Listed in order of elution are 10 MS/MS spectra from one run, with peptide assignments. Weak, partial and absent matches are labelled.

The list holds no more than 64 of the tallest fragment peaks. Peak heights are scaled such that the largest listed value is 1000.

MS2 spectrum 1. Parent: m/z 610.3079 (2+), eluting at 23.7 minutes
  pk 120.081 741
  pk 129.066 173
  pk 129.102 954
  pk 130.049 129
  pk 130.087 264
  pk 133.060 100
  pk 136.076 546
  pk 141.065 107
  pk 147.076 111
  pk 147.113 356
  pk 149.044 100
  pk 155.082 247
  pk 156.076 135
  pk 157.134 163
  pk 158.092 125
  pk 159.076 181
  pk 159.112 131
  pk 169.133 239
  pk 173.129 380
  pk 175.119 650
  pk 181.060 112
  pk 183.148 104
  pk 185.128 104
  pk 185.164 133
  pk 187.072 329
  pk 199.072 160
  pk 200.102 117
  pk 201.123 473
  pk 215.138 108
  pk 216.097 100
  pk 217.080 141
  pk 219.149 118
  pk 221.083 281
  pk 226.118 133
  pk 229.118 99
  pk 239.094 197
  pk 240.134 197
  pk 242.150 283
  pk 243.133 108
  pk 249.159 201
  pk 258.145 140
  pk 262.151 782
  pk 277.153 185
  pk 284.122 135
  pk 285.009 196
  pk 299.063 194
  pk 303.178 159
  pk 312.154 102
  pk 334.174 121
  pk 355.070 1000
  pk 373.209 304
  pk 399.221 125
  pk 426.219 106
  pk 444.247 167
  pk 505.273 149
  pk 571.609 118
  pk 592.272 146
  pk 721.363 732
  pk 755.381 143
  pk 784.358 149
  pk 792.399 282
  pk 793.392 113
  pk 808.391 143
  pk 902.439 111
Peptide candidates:
#1 GELQAPGTYQR - 0.99
Intensity explained: 21%
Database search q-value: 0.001
Protein's organism: Mus musculus
Termini: one end was not made by the enzyme
Explained peaks: 721.363 (y6); 175.119 (y1); 136.076 (imm Y); 187.072 (b2); 792.399 (y7); 159.076 (a2); 303.178 (y2); 226.118 (APG internal); 158.092 (y1-NH3)

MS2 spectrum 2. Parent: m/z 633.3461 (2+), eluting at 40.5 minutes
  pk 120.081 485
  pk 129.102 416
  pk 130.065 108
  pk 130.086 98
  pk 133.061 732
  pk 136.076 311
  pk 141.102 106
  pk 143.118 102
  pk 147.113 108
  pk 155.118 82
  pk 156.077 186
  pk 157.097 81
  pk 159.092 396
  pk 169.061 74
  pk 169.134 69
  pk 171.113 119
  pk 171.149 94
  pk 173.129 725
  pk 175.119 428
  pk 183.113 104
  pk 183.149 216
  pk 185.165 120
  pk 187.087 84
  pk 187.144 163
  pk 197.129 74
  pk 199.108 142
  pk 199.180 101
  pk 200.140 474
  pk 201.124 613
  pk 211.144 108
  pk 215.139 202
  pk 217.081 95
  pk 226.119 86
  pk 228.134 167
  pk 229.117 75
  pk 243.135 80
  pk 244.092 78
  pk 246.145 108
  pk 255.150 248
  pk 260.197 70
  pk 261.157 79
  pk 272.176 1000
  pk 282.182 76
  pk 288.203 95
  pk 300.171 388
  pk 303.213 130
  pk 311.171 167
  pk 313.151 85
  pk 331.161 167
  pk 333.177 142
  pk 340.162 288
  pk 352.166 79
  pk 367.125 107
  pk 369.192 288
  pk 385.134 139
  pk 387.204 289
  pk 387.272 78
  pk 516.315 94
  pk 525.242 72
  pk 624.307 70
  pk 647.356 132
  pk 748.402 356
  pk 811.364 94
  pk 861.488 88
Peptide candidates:
#1 NITLSLVANPSH - 0.55
#2 something else - 0.45
Explained peaks: 200.140 (a2); 340.162 (y3); 156.077 (y1); 228.134 (b2); 311.171 (b3-H2O); 525.242 (y5); 624.307 (y6)

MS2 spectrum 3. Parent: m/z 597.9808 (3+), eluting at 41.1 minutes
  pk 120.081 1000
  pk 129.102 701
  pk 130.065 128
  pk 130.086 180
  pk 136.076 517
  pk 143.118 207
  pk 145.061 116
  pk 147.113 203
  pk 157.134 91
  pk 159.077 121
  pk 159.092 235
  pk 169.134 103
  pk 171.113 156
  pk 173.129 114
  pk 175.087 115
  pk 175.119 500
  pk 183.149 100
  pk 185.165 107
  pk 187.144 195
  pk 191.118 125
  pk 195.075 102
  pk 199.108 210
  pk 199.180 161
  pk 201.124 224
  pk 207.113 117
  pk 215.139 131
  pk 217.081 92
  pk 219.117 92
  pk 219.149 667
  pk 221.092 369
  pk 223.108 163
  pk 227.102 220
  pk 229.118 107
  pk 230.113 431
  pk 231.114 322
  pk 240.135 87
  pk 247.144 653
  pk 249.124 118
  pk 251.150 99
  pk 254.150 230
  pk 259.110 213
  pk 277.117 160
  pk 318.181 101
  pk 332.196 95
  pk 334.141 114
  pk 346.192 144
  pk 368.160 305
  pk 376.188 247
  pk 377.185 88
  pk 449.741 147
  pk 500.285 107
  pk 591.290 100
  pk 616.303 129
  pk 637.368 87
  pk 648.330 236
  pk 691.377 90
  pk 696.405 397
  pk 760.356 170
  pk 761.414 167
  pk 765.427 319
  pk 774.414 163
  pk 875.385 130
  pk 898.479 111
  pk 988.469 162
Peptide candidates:
#1 PELITHILDGSPENTR - 0.85
#2 something else - 0.15
Intensity explained: 14%
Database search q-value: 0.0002
Termini: one end was not made by the enzyme
Explained peaks: 175.119 (y1); 227.102 (b2); 199.108 (a2); 760.356 (y7); 774.414 (y14-H2O²⁺); 988.469 (y9); 346.192 (b6²⁺); 875.385 (y8); 616.303 (y5); 691.377 (b6)

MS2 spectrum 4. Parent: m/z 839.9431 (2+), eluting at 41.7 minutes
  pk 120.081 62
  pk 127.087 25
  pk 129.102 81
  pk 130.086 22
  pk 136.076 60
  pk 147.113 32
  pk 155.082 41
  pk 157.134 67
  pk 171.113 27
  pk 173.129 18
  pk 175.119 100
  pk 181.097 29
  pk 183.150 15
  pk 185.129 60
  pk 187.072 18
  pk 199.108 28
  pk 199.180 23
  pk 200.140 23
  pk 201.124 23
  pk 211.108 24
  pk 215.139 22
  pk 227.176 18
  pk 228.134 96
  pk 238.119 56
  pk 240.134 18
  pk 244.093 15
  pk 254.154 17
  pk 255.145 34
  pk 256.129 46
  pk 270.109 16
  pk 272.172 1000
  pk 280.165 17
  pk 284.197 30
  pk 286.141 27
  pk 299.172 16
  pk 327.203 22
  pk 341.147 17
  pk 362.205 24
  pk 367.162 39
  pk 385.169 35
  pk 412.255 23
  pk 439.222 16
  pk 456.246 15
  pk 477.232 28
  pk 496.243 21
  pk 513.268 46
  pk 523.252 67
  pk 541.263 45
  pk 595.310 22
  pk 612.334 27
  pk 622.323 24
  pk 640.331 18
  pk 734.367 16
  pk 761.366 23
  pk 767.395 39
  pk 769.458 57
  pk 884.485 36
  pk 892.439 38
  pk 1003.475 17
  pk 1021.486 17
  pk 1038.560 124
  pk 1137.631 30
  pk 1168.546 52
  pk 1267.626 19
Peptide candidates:
#1 AIVQVFEGTSGIDSQK - 0.90
Intensity explained: 19%
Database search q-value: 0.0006
Protein's organism: Mus musculus
Explained peaks: 129.102 (y1-H2O); 157.134 (a2); 120.081 (imm F); 185.129 (b2); 1168.546 (y11); 892.439 (y9); 147.113 (y1); 284.197 (b3); 477.232 (y4); 362.205 (y3); 412.255 (b4); 130.086 (y1-NH3); 1267.626 (y12); 1021.486 (y10); 1003.475 (y10-H2O); 734.367 (y7)

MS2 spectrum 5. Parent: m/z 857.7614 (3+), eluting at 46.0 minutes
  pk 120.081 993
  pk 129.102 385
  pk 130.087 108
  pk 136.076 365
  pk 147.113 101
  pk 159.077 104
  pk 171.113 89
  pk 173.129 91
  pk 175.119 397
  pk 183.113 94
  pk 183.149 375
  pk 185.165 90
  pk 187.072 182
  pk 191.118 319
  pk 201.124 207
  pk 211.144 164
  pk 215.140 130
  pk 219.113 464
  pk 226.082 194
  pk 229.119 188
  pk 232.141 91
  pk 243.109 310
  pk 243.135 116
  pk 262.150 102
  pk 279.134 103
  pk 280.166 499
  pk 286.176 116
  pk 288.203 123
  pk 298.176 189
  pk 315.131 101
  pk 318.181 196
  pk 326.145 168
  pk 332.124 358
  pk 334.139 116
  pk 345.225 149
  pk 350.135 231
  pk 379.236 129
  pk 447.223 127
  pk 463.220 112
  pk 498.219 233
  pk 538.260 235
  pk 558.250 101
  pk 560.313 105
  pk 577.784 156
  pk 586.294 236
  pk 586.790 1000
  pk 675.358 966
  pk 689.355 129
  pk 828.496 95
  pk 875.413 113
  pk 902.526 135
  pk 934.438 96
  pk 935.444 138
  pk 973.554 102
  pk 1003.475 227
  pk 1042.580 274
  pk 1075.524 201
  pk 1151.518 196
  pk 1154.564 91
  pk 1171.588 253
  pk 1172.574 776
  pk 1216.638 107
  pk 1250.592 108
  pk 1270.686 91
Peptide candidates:
#1 FAVELEGEQPISVPPSTN(deam)HTVYR - 0.95
Intensity explained: 66%
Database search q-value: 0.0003
Protein's organism: Mus musculus
Explained peaks: 586.790 (y10²⁺); 120.081 (imm F); 675.358 (y5); 1172.574 (y10); 280.166 (PIS-H2O internal); 219.113 (b2); 175.119 (y1); 183.149 (PI-CO internal); 136.076 (imm Y); 191.118 (a2); 538.260 (y9²⁺); 498.219 (PPSTN(deam) internal); 1003.475 (b9); 201.124 (IS internal); 1075.524 (y9); 318.181 (b3); 298.176 (PIS internal); 229.119 (VE internal); 187.072 (EG internal); 211.144 (PI internal); 577.784 (y10-H2O²⁺); 215.140 (EL-CO internal); 689.355 (b6); 447.223 (b4); 243.135 (EL internal); 875.413 (b8); 560.313 (b5); 159.077 (EG-CO internal); 315.131 (GEQ internal); 183.113 (IS-H2O internal); 173.129 (IS-CO internal); 1154.564 (y10-H2O); 171.113 (AV internal)

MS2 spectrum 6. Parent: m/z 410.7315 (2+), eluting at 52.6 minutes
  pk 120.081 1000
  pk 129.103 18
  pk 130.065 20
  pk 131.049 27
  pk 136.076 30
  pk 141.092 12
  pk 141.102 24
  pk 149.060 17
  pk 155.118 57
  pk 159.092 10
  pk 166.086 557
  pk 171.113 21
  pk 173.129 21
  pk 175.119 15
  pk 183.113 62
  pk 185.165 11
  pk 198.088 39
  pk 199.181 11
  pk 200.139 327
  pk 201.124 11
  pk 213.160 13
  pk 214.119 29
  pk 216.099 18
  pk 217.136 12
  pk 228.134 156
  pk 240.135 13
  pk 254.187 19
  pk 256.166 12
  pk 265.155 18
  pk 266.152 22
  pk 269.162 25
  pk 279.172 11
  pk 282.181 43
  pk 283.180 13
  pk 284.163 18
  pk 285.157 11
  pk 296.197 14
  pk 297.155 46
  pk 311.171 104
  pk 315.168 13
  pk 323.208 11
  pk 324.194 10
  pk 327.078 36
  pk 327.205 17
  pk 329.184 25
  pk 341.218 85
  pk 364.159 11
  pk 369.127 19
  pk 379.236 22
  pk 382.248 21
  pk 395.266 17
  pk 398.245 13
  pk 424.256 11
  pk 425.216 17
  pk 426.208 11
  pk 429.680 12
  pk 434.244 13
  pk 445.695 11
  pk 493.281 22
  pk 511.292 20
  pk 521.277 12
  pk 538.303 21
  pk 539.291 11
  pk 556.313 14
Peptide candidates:
#1 NILGGTVF - 0.95
Intensity explained: 72%
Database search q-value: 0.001
Termini: one end was not made by the enzyme
Explained peaks: 120.081 (imm F); 166.086 (y1); 200.139 (a2); 228.134 (b2); 341.218 (b3); 183.113 (TV-H2O internal); 198.088 (GGT-H2O internal); 329.184 (LGGT internal); 173.129 (TV-CO internal); 171.113 (LG internal); 538.303 (b6-H2O); 265.155 (y2); 216.099 (GGT internal); 556.313 (b6); 315.168 (GGTV internal); 398.245 (b4); 323.208 (b3-H2O); 201.124 (TV internal); 324.194 (b3-NH3)

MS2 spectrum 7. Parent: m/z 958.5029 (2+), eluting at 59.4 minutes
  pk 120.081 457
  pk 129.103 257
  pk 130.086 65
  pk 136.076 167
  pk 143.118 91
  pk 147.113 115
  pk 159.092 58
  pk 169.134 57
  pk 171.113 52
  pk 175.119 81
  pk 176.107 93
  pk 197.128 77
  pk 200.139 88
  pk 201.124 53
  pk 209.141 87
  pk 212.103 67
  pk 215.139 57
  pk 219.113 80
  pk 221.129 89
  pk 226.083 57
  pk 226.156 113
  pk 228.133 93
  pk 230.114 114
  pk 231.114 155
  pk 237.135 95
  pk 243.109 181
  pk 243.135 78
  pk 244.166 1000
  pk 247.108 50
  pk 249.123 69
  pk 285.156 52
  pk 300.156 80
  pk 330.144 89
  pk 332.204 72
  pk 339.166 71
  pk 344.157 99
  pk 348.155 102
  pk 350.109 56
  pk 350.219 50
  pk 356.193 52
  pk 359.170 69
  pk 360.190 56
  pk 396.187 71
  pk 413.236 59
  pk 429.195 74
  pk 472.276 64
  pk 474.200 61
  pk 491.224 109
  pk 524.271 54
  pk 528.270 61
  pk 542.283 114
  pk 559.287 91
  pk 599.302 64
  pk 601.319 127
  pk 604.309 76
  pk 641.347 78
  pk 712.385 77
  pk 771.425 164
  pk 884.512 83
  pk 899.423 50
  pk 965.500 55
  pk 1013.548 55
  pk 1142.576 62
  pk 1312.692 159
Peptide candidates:
#1 FTQNLGLEELGIELDPK - 0.99
Intensity explained: 67%
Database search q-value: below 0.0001
Protein's organism: Mus musculus
Termini: one end was not made by the enzyme
Explained peaks: 244.166 (y2); 120.081 (imm F); 129.103 (y1-H2O); 243.109 (QN internal); 771.425 (y7); 1312.692 (y12); 231.114 (b2-H2O); 601.319 (y5); 147.113 (y1); 230.114 (TQ internal); 226.156 (y2-H2O); 491.224 (b4); 344.157 (TQN internal); 228.133 (NL internal); 143.118 (LG-CO internal); 221.129 (a2); 200.139 (NL-CO internal); 884.512 (y8); 300.156 (GLE internal); 243.135 (LE internal); 604.309 (b5); 429.195 (GLEE internal); 359.170 (b3-H2O); 249.123 (b2); 212.103 (TQ-H2O internal); 130.086 (y1-NH3); 472.276 (y4); 474.200 (b4-NH3); 413.236 (LGLE internal); 215.139 (LE-CO internal); 1013.548 (y9); 171.113 (LG internal); 285.156 (NLG internal); 356.193 (QNL internal)

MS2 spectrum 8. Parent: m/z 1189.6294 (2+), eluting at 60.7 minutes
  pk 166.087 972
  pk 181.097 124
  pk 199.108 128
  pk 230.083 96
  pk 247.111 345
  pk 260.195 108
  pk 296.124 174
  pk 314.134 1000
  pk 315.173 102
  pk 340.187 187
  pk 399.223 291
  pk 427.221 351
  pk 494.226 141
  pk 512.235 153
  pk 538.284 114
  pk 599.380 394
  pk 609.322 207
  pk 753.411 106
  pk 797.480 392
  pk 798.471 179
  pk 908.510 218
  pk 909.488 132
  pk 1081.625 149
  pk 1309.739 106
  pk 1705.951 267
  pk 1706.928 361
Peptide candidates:
#1 VM(ox)PTDLPGLEDLGVQPTPLELK - 0.90
Intensity explained: 60%
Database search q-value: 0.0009
Protein's organism: Mus musculus
Termini: one end was not made by the enzyme
Explained peaks: 314.134 (PTD internal); 599.380 (y5); 797.480 (y7); 427.221 (PTDL internal); 247.111 (b2); 1705.951 (y16); 908.510 (y8-NH3); 609.322 (b6-CH4SO); 340.187 (PLE internal); 296.124 (PTD-H2O internal); 512.235 (PGLED internal); 1081.625 (y10); 260.195 (y2); 1309.739 (y12)

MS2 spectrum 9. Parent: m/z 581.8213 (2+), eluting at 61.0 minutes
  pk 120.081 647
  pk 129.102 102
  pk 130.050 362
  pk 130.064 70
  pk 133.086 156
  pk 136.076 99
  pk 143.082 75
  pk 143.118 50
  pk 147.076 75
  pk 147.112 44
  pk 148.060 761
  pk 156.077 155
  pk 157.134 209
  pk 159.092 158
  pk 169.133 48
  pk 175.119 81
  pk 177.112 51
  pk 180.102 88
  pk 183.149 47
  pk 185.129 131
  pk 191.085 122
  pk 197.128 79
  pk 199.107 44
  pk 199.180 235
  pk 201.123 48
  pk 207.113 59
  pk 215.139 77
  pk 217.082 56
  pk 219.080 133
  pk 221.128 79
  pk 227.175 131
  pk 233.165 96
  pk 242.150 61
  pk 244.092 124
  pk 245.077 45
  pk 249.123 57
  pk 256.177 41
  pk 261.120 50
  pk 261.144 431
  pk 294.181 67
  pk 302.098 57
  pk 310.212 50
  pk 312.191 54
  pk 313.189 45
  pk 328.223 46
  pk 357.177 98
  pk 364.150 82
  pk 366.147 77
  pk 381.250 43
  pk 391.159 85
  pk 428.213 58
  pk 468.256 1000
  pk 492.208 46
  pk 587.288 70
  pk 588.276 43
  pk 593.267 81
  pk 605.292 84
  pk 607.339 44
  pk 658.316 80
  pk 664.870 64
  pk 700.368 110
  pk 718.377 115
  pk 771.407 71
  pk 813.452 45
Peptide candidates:
#1 ILTFDQLALE - 0.99
Intensity explained: 42%
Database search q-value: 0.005
Protein's organism: Mus musculus
Termini: one end was not made by the enzyme
Explained peaks: 148.060 (y1); 120.081 (imm F); 261.144 (y2); 130.050 (y1-H2O); 199.180 (a2); 227.175 (b2); 718.377 (b6); 700.368 (b6-H2O); 357.177 (DQL internal); 391.159 (FDQ internal); 364.150 (TFD internal); 428.213 (DQLA internal); 310.212 (b3-H2O); 328.223 (b3); 492.208 (TFDQ internal); 813.452 (b7-H2O); 313.189 (QLA internal)

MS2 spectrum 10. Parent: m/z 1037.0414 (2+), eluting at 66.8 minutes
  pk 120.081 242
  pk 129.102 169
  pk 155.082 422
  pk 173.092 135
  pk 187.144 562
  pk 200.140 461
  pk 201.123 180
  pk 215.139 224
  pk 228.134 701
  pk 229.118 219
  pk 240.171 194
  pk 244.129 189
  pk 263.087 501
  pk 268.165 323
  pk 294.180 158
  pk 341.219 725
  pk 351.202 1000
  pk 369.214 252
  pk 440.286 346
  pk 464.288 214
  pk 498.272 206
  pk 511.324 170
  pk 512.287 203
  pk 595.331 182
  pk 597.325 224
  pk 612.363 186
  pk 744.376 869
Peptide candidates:
#1 NILVATGSEVTPFPGITIDE - 0.90
Intensity explained: 75%
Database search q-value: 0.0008
Protein's organism: Mus musculus
Termini: one end was not made by the enzyme
Explained peaks: 744.376 (y7); 341.219 (b3); 228.134 (b2); 187.144 (IT-CO internal); 263.087 (y2); 200.140 (a2); 155.082 (PG internal); 440.286 (b4); 268.165 (PGI internal); 369.214 (PGIT internal); 120.081 (imm F); 215.139 (IT internal); 597.325 (PGITID internal); 229.118 (EV internal); 512.287 (PFPGI internal); 612.363 (b6); 201.123 (VT internal); 511.324 (b5); 173.092 (AT internal)

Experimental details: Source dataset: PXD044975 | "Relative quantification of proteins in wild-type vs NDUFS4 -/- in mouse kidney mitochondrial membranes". Sample source (organism): Mus musculus. Cleaved with trypsin. Instrument used: Q Exactive HF. Fragmentation used: HCD.